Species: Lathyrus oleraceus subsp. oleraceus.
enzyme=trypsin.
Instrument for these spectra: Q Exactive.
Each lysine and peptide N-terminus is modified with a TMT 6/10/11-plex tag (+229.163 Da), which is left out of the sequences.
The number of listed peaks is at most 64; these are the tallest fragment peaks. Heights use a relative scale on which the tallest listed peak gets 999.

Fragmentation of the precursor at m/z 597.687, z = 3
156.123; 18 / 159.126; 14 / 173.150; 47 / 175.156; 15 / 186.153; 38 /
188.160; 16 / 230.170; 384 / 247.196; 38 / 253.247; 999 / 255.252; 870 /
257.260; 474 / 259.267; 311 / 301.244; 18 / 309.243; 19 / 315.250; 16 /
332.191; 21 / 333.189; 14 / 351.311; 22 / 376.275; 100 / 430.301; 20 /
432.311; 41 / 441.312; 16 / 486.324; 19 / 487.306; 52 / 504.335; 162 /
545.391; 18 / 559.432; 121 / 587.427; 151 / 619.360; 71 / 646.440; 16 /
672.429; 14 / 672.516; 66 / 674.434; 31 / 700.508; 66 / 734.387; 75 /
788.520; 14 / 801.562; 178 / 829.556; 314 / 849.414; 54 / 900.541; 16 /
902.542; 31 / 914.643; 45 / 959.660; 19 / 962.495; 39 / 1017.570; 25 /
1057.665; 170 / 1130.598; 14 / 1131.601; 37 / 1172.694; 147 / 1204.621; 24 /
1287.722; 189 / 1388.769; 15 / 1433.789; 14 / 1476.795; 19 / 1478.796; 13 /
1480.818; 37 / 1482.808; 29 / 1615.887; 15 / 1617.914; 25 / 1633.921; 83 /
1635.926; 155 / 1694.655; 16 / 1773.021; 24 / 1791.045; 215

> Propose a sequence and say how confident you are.
  KLEIDDDQK	99%

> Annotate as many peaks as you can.
intact tag 230.170
y1 376.275
y2-H2O 486.324
y2-NH3 487.306
y2 504.335
a1 559.432
b1 587.427
y3 619.360
a2 672.516
b2 700.508
y4 734.387
a3 801.562
b3 829.556
y5 849.414
y6 962.495
b5 1057.665
b6 1172.694
y8 1204.621
b7 1287.722
p 1791.045